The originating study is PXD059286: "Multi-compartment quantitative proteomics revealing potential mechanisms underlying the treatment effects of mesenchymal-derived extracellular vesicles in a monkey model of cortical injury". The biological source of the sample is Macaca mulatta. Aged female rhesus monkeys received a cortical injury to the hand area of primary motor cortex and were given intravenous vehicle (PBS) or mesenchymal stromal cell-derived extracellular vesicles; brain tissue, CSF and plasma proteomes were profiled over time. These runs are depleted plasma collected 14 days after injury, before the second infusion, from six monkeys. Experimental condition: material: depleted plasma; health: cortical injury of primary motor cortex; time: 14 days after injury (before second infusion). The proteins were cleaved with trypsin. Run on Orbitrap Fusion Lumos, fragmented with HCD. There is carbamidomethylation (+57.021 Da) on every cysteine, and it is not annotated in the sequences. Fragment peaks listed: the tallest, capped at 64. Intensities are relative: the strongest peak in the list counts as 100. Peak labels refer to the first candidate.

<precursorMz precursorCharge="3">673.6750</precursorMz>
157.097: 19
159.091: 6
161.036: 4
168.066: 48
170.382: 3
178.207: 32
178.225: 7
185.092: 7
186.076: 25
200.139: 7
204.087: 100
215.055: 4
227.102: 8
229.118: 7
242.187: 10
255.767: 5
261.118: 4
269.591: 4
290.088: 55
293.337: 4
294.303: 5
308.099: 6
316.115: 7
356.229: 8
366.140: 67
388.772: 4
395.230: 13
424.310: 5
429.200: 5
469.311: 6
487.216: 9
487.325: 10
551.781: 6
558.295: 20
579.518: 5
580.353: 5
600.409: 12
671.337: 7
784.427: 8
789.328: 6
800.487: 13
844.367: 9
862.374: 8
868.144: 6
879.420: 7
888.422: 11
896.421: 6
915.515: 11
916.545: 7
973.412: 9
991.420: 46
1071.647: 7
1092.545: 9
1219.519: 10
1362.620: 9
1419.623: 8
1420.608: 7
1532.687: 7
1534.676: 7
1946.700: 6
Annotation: y4 487.325, y5 600.409, y7 800.487, y8 915.515, b2 185.092, b4 395.230, b5 558.295, b8 862.374, b9 991.420, b11 1219.519, b13 1419.623, b14 1532.687, y4-18 469.311, y6-18^2 356.229, b8-18 844.367, b9-18 973.412, a2 157.097, internal DAE 316.115, internal EIDA 429.200
Ranking:
#1 SPPLYCGSEIDAELKNIL [very high]
Elemental formula: C89H143N21O30S; Calculated monoisotopic mass: 2018.0030 Da; Explained intensity: 29%; Cleavages seen: 9 of 17; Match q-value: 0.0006; Source protein: Vitamin D-binding protein (GC, G7MT44); Protein positions: 473-490